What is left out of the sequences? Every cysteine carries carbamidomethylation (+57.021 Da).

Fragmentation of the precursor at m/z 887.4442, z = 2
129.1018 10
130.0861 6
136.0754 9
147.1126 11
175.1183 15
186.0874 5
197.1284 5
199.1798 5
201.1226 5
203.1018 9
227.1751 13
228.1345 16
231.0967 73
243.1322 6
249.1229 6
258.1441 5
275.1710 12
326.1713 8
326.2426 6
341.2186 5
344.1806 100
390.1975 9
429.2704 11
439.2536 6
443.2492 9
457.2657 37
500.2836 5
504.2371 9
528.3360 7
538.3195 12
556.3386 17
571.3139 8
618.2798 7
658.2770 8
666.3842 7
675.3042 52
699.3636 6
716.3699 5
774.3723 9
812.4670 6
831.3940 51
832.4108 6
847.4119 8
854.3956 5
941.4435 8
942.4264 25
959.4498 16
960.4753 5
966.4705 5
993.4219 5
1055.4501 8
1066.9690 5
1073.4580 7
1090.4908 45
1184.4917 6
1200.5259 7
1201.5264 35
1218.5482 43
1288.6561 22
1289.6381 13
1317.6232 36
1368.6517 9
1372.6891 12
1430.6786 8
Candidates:
#1 TELLVQMQGVGNNDQK, almost certain
Mass error: +0.6 ppm | Species: Marchantia polymorpha | Observed mass: 1772.874 Da | Residues the ladder does not order: T1-E2
Ion assignments: 129.1018: y1-H2O; 130.0861: y1-NH3; 147.1126: y1; 186.0874: QG internal; 199.1798: LL-CO internal; 203.1018: a2; 227.1751: LL internal; 228.1345: VQ internal; 231.0967: b2; 243.1322: EL internal; 258.1441: y2-NH3; 275.1710: y2; 326.1713: b3-H2O; 326.2426: LLV internal; 341.2186: LVQ internal; 344.1806: b3; 390.1975: y3; 429.2704: a4; 439.2536: b4-H2O; 457.2657: b4; 504.2371: y4; 528.3360: a5; 538.3195: b5-H2O; 556.3386: b5; 618.2798: y5; 658.2770: y6-NH3; 666.3842: b6-H2O; 675.3042: y6; 774.3723: y7; 831.3940: y8; 941.4435: y9-H2O; 942.4264: y9-NH3; 959.4498: y9; 1073.4580: y10-NH3; 1090.4908: y10; 1201.5264: y11-NH3; 1218.5482: y11; 1317.6232: y12

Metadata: The biological source of the sample is Marchantia polymorpha. Sample conditions: run type: fraction series; material: thallus with rhizoids; pooled conditions: Tak-1, Tak-2, Mpfer-1, Mpmri-1; extract: strong cation exchange fractionation; fraction: SCX fraction 5. Digestion protease: trypsin. These are HCD spectra acquired on Q Exactive Plus.